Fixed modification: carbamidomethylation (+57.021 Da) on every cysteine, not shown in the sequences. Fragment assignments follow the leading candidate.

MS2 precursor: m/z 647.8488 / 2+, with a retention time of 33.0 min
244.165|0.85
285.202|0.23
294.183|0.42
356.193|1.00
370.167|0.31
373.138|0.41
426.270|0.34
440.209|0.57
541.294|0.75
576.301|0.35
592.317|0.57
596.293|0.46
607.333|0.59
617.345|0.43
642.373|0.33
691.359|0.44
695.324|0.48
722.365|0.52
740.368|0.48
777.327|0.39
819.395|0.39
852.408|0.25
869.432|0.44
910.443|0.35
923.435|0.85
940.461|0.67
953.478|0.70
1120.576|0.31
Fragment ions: 426.27 [b5]; 607.33 [y4]; 722.37 [y5]; 852.41 [y6-NH3]; 869.43 [y6]; 923.44 [y7-NH3]; 940.46 [y7]; 1120.58 [b10]
Ranking:
1. LVAAAFDEFRR: 99%
PTMs: none | Elemental formula: C59H91N17O16 | Calculated mass: 1293.6830 Da | Bonds covered: 5 of 10 | Protein's organism: Brucella abortus | Precursor neutral mass: 1293.683 Da | Order not fixed by the main ion series: L1-A4, E8-R10

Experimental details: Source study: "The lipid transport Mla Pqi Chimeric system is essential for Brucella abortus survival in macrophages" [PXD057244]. The sample derives from Brucella abortus. Sample conditions: material: cell lysate; extract: Strep-tag affinity pull-down of MpcA (MagStrep XT beads). Cleaved with trypsin. Instrument used: timsTOF Pro.